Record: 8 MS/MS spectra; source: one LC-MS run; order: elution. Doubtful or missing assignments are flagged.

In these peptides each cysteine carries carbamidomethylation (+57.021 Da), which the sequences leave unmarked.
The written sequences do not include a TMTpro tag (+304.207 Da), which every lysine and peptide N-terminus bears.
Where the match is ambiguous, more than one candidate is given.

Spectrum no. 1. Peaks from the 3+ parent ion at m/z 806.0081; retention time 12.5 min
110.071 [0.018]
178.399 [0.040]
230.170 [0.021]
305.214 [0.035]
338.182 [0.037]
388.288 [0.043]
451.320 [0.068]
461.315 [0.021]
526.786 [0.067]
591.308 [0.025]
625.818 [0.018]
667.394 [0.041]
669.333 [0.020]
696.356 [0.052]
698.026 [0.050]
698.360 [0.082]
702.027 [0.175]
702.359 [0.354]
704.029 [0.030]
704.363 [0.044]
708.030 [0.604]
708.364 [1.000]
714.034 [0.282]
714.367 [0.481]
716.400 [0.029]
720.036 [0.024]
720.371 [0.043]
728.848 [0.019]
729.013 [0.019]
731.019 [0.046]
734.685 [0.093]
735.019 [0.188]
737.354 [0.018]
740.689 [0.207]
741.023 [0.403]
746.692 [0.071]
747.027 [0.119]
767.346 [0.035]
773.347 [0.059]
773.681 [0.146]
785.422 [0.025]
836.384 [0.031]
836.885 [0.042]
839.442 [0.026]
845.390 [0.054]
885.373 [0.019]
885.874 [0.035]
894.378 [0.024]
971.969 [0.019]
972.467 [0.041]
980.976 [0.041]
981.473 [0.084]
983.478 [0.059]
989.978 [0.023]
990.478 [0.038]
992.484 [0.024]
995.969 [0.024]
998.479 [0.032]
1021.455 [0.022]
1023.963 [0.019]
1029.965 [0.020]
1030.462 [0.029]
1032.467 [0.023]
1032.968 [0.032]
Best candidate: REGS[Phospho]S[Phospho]SS[Phospho]EGRGDTDK - about even; REGS[Phospho]SS[Phospho]S[Phospho]EGRGDTDK - less likely; REGS[Phospho]S[Phospho]S[Phospho]SEGRGDTDK - less likely; REGSS[Phospho]S[Phospho]S[Phospho]EGRGDTDK - less likely
Same sequence; the site is what is uncertain.
Protein match: Splicing factor, arginine/serine-rich 19 (SCAF1, Q9H7N4)
Precursor neutral mass: 2415.002 Da
Interpreted peaks (first sequence):
ion	m/z
prec-H3PO4+++ 13C	773.681
y1+	451.320
y7++	526.786
prec-H3PO4+++	773.347
y3+	667.394
intact tag	305.214
b4-H3PO4+	716.400
y5+	839.442
y8++	591.308
b1+	461.315
y10-H3PO4++	669.333
y9-H3PO4++	625.818

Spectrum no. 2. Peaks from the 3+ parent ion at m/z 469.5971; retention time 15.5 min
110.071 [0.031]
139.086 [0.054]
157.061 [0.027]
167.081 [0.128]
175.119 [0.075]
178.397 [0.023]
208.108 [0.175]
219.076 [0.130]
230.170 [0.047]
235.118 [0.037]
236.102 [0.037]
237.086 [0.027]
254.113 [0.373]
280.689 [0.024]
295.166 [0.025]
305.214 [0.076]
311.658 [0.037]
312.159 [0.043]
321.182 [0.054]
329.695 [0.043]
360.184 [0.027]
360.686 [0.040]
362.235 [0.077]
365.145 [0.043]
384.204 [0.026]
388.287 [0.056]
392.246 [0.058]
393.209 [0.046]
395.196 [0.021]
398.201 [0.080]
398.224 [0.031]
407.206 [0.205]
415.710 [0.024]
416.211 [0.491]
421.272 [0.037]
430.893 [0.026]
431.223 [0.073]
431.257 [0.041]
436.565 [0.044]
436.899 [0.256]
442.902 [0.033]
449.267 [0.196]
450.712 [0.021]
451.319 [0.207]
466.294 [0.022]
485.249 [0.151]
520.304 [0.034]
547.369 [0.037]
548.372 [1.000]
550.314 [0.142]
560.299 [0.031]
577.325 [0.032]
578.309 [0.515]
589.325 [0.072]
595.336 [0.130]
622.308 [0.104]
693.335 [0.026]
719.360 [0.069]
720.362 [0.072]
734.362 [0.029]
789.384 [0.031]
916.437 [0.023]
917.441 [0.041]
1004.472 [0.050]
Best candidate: GSEDS[Dehydrated]PPK - highly likely
Calculated monoisotopic mass: 1405.7698 Da
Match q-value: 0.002
Protein match: Phosphatidylserine synthase 1 (PTDSS1, P48651)
Precursor neutral mass: 1405.769 Da
Interpreted peaks:
ion	m/z
y2+	548.372
b3+	578.309
y1+	451.319
b2+	449.267
a3+	550.314
b1+	362.235
intact tag	305.214
b2-H2O+	431.257
a2+	421.272
b3-H2O+	560.299
b4+	693.335

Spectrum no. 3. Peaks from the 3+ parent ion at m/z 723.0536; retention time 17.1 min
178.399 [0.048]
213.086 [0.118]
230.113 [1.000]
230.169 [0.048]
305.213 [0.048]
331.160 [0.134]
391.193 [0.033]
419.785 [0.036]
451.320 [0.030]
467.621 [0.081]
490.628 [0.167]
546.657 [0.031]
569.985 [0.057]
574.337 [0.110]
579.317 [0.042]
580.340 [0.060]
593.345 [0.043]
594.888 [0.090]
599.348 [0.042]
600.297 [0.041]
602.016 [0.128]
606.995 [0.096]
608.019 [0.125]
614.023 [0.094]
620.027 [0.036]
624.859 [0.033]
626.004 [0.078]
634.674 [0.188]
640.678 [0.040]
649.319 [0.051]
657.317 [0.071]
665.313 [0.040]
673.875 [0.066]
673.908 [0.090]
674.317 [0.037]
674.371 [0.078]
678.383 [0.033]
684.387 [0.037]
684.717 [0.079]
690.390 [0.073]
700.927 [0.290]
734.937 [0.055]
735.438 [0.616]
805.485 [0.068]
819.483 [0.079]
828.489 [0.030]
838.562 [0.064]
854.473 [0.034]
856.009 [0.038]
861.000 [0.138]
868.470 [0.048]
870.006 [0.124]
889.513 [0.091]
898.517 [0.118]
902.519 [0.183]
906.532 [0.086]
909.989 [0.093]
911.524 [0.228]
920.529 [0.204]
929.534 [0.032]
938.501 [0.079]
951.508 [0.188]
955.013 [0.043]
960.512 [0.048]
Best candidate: TKPPRPDS[Phospho]PATTPN - almost certain
Calculated monoisotopic mass: 2166.1331 Da
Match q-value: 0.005
Protein match: ETS-related transcription factor Elf-1 (ELF1, P32519)
Precursor neutral mass: 2166.139 Da
Interpreted peaks:
ion	m/z
y2+	230.113
b8-H3PO4++	735.438
b7++	700.927
b12-H3PO4++	920.529
y3+	331.160
b11-H3PO4++	870.006
y2-NH3+	213.086
b11-H2O++	909.989
b5++	594.888
b10-H3PO4++	819.483
prec-H3PO4+++	690.390
b2+	838.562
b10++	868.470
intact tag	305.213
b12-H2O++	960.512
y6+	600.297
b2++	419.785

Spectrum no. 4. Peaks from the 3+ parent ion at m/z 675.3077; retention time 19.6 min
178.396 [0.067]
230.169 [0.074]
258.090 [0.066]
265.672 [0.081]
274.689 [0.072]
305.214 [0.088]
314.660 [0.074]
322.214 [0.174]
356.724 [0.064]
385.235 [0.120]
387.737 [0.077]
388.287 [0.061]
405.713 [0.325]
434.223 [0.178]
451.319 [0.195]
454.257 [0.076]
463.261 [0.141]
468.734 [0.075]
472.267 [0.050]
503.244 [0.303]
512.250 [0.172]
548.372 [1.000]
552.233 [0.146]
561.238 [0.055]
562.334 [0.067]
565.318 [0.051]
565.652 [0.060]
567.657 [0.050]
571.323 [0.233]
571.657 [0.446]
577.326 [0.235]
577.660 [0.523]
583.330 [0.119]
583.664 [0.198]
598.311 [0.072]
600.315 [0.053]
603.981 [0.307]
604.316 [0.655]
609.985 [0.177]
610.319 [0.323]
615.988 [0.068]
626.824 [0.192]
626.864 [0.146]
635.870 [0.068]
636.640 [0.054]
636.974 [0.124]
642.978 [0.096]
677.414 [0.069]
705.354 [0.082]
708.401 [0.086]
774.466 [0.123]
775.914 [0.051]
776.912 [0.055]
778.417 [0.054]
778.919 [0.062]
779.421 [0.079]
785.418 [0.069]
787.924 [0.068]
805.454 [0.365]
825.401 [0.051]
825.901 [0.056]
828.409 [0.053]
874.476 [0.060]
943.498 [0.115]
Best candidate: RS[Phospho]LS[Phospho]GSS[Phospho]PCPK - more likely than not; RS[Phospho]LS[Phospho]GS[Phospho]SPCPK - less likely
Same sequence; the site is what is uncertain.
Protein match: Serine/arginine repetitive matrix protein 2 (SRRM2, Q9UQ35)
Precursor neutral mass: 2022.901 Da
Interpreted peaks (first sequence):
ion	m/z
y2+	548.372
y4+	805.454
b4-H3PO4++	405.713
y1+	451.319
b5-H3PO4++	434.223
b3-H3PO4++	322.214
intact tag	305.214
y3+	708.401
b2-H3PO4++	265.672
b2++	314.660
y2++	274.689
y5-H3PO4+	874.476
b7-H3PO4++	561.238
a2+	600.315

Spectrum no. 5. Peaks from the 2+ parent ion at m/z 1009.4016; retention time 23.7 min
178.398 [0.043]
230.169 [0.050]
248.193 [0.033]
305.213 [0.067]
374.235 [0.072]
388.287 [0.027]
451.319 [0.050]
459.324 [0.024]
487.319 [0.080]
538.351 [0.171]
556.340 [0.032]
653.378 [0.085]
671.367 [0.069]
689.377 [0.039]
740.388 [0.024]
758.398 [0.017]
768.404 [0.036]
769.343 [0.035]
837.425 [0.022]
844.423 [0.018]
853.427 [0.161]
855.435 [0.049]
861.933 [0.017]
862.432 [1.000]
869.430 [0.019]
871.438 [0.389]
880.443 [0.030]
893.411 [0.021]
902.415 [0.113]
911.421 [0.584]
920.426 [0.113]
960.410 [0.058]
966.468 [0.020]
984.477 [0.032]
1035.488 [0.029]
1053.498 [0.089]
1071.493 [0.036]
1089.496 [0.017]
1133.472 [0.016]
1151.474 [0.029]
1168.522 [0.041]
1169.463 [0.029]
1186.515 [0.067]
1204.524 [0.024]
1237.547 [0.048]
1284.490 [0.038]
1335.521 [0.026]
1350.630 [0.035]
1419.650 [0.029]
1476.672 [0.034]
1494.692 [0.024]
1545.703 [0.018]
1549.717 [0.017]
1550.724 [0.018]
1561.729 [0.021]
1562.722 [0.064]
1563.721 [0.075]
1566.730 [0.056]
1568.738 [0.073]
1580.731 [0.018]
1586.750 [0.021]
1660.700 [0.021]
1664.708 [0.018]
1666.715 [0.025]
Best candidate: S[Phospho]LS[Phospho]DS[Phospho]ESDDSK - almost certain
Calculated monoisotopic mass: 2016.7864 Da
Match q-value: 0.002
Protein match: Chromobox protein homolog 3 (CBX3, Q13185)
Precursor neutral mass: 2016.789 Da
Interpreted peaks:
ion	m/z
y2+	538.351
y7-H3PO4+	1053.498
y3+	653.378
b2-H3PO4+	487.319
intact tag	305.213
prec-H3PO4++	960.410
y1+	451.319
y5+	855.435
y8-H3PO4+	1168.522
y4+	768.404
b4-H3PO4+	769.343
y6+	984.477
y7+	1151.474
y9-H3PO4+	1335.521
y5-H2O+	837.425
y6-H2O+	966.468
y7-H2O+	1133.472

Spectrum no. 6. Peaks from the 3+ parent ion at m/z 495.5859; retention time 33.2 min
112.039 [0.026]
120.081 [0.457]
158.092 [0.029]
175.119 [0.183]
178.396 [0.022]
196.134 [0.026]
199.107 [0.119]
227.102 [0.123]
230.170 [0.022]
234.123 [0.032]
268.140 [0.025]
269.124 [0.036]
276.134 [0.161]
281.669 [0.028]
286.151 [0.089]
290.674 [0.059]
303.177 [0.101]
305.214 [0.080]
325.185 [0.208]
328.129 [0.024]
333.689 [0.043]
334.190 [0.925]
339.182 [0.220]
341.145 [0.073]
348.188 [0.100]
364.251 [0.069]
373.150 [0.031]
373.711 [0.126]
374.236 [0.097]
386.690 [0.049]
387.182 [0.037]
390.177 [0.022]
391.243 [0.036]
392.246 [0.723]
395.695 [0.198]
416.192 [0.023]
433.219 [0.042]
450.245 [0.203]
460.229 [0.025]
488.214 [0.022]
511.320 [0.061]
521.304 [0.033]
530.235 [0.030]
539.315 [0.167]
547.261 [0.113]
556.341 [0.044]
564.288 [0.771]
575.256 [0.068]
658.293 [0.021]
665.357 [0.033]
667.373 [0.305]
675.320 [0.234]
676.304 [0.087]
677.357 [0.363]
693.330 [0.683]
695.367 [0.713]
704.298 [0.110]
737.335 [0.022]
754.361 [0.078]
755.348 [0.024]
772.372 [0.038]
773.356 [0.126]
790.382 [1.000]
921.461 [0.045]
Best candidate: SFS[Dehydrated]SPENFQR - about even; SFSS[Dehydrated]PENFQR - about even
Same sequence; the site is what is uncertain.
Protein match: RNA-binding protein 7 (RBM7, Q9Y580)
Precursor neutral mass: 1483.736 Da
Interpreted peaks (first sequence):
ion	m/z
y6+	790.382
y4+	564.288
b1+	392.246
b4+	695.367
y5+	693.330
F immonium	120.081
b4-H2O+	677.357
a4+	667.373
y5-H2O+	675.320
y3+	450.245
y6++	395.695
y1+	175.119
b2+	539.315
int FQ	276.134
y6-NH3+	773.356
int PE	227.102
int PE-CO	199.107
y9++	547.261
y2+	303.177
y2-NH3+	286.151
y5-NH3+	676.304
intact tag	305.214
int PEN	341.145
a1+	364.251
a2+	511.320
y6-H2O++	386.690
b6+	921.461
y3-NH3+	433.219
y6-H2O+	772.372
y6-NH3++	387.182
b2-H2O+	521.304
y1-NH3+	158.092
int PENF	488.214
int NFQ	390.177

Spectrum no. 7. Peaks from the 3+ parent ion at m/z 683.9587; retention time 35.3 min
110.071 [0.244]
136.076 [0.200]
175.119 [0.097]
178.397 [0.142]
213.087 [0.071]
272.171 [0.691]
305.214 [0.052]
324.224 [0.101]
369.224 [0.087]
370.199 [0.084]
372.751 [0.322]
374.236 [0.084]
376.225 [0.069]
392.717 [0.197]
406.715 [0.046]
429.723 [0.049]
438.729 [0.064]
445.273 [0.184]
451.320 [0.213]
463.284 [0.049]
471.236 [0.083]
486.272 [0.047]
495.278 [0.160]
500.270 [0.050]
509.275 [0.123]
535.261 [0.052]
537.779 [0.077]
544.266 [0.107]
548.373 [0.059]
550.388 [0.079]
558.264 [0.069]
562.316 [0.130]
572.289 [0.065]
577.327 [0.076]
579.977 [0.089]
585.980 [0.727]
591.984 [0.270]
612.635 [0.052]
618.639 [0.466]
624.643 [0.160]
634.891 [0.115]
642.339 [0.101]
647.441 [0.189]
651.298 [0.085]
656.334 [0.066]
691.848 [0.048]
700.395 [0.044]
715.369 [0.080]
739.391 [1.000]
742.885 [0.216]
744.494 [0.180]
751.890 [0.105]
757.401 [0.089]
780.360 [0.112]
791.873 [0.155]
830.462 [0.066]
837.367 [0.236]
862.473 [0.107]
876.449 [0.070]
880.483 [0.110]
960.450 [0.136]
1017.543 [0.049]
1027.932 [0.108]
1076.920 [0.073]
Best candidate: S[Phospho]APAS[Phospho]PTHPGLMS[Phospho]PR - about even; SAPAS[Phospho]PT[Phospho]HPGLMS[Phospho]PR - less likely; S[Phospho]APASPT[Phospho]HPGLMS[Phospho]PR - less likely
Same sequence; the site is what is uncertain.
Protein match: Forkhead box protein K1 (FOXK1, P85037)
Precursor neutral mass: 2048.854 Da
Interpreted peaks (first sequence):
ion	m/z
y7-H3PO4+	739.391
y2+	272.171
H immonium	110.071
y7+	837.367
b2-H3PO4+	445.273
b5-H3PO4+	780.360
y6-H3PO4+	642.339
y1+	175.119
prec-H3PO4+++	651.298
y7-H3PO4++	370.199
y10-H3PO4++	537.779
y8-H3PO4+	876.449
b8-H3PO4++	558.264
y8-H3PO4++	438.729
intact tag	305.214
b11-H3PO4++	691.848

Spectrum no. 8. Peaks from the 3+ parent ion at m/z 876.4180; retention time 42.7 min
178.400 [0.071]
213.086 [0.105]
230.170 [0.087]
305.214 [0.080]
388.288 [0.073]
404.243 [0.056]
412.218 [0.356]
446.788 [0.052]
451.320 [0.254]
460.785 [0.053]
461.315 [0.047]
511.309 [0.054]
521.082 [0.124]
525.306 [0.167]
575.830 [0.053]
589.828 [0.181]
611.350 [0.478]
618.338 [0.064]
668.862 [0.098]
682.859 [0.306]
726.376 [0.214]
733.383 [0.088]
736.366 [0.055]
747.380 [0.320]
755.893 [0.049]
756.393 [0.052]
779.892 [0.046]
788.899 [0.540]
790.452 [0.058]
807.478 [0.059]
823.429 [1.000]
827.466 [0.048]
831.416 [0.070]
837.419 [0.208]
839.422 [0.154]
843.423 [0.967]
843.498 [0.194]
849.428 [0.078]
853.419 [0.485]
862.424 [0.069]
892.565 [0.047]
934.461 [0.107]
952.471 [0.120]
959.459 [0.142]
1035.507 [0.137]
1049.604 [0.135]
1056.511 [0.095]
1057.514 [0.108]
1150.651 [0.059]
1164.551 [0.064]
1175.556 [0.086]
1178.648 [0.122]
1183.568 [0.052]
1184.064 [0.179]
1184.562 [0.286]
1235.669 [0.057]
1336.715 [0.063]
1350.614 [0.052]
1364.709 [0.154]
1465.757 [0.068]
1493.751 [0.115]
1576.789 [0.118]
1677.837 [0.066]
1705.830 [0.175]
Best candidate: RAFQLEEGEET[Phospho]EPDCK picked at isotope +1 - almost certain
Calculated monoisotopic mass: 2625.2279 Da
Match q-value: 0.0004
Protein match: Coilin (COIL, P38432)
Precursor neutral mass: 2626.232 Da (M+1 peak)
Interpreted peaks:
ion	m/z
y4+	823.429
prec-H3PO4+++	843.423
b11-H3PO4++	788.899
b12-H3PO4++	853.419
y2+	611.350
y4++	412.218
b10++	747.380
b9++	682.859
y1+	451.320
y3+	726.376
b7++	589.828
b12-H3PO4+	1705.830
b6++	525.306
b9+	1364.709
b14-H3PO4++	959.459
y6-H3PO4+	1035.507
b6+	1049.604
b7+	1178.648
y5+	952.471
b11-H3PO4+	1576.789
b10+	1493.751
y5-H2O+	934.461
int PD	213.086
intact tag	305.214
a10+	1465.757
y7-H3PO4+	1164.551
b8++	618.338
a9+	1336.715
b4+	807.478
a7+	1150.651
b4-NH3+	790.452
b8+	1235.669
b4++	404.243
b5++	460.785
y9-H3PO4+	1350.614
b1+	461.315

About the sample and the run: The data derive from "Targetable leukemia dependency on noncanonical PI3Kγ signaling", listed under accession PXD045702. Taxonomy: Homo sapiens. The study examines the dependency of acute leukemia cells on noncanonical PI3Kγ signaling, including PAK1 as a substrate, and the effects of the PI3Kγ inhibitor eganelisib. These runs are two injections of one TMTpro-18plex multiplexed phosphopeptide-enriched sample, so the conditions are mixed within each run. Recorded for this sample: extract: phosphopeptide enrichment (Fe-NTA). The protein sample was treated with trypsin for digestion. Setup: Orbitrap Fusion Lumos, HCD.